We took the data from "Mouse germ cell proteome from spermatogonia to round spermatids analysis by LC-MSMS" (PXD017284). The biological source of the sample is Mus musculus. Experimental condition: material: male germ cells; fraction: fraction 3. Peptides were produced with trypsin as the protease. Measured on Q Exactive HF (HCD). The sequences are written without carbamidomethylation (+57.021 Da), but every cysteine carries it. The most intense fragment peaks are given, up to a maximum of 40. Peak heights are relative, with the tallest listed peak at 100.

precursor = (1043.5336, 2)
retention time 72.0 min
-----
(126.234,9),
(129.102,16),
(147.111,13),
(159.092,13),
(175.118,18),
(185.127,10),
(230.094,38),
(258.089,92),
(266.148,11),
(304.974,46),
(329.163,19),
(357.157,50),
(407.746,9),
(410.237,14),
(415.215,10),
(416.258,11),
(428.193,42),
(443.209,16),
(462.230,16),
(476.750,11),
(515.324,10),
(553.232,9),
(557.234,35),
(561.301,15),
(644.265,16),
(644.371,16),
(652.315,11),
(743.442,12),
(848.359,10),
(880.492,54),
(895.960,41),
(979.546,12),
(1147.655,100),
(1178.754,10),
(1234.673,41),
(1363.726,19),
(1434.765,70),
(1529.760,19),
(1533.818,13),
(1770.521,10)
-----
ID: (pyro)-QALPCVAESPAVHVEVLQR
Certainty: very high, 99%
Modified residues: cyclisation to pyroglutamate on the N-terminus; Formula: C91H148N26O28S; Calculated monoisotopic mass: 2085.0677 Da; Precursor error: -7.2 ppm; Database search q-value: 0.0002; Protein: Pachytene checkpoint protein 2 homolog (Trip13, Q3UA06)
Annotation: y1 175.118, y3 416.258, y4 515.324, y5 644.371, y6 743.442, y7 880.492, y10 1147.655, y11 1234.673, y12 1363.726, y13 1434.765, y14 1533.818, y16^2+ 895.960, b6 652.315, int AL 185.127, int PC-CO 230.094, int PC 258.089, int PCV 357.157, int PCVA 428.193, int PCVAE 557.234, int PCVAES 644.265